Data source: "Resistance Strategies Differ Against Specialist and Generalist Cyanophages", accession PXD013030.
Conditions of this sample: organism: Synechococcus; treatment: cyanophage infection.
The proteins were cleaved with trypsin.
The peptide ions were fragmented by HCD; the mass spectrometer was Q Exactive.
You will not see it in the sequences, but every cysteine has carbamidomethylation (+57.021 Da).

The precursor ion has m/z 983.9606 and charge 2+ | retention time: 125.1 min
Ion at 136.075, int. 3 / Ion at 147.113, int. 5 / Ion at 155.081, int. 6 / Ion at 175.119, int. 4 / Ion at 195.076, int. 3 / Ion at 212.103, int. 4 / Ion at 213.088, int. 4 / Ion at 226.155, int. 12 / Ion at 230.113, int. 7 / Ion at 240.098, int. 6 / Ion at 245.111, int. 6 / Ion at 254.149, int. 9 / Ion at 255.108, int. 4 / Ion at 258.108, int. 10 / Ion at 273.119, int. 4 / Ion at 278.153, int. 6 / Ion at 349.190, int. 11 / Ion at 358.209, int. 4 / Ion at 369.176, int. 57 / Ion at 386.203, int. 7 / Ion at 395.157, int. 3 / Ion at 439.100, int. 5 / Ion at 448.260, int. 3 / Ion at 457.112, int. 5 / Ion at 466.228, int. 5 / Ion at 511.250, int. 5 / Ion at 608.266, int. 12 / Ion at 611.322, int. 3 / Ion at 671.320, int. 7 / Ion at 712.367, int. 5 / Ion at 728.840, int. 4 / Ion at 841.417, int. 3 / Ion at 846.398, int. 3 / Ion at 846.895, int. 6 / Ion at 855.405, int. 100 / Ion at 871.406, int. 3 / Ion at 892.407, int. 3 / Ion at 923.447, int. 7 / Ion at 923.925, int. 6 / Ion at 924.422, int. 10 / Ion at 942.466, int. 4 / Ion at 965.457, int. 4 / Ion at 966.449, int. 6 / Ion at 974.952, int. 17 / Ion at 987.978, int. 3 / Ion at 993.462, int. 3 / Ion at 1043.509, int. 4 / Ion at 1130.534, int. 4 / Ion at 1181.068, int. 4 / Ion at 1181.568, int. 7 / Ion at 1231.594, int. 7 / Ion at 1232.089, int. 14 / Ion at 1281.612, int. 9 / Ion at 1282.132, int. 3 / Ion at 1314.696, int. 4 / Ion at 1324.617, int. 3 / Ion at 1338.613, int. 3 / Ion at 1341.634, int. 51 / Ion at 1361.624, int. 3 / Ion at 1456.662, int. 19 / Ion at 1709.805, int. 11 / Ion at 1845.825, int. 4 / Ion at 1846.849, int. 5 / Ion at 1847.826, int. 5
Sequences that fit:
  QEPGVDPNSTTETYVAMK (high, 99%)
Modified residues: none | Monoisotopic mass: 1965.8990 Da | Matched intensity: 70% | Bonds covered: 13 of 17 | Order taken from the database: Q1-E2, P3-V5, P7-N8
Peak assignments:
ion	m/z
y1	147.113
y2	278.153
y3	349.190
y4	448.260
y5	611.322
y6	712.367
y7	841.417
y8	942.466
y9	1043.509
y10	1130.534
y12	1341.634
y12^2+	671.320
y13	1456.662
y13^2+	728.840
y16	1709.805
y16^2+	855.405
b2	258.108
b5	511.250
y12-NH3	1324.617
y16-H2O^2+	846.398
y16-NH3^2+	846.895
b2-H2O	240.098
b4-NH3	395.157
b6-H2O	608.266
a2	230.113
parent-H2O^2+	974.952
internal-PG	155.081
internal-PN	212.103
internal-DP	213.088
internal-PGV	254.149
internal-PGVD	369.176
internal-PGVDP	466.228
immonium Y	136.075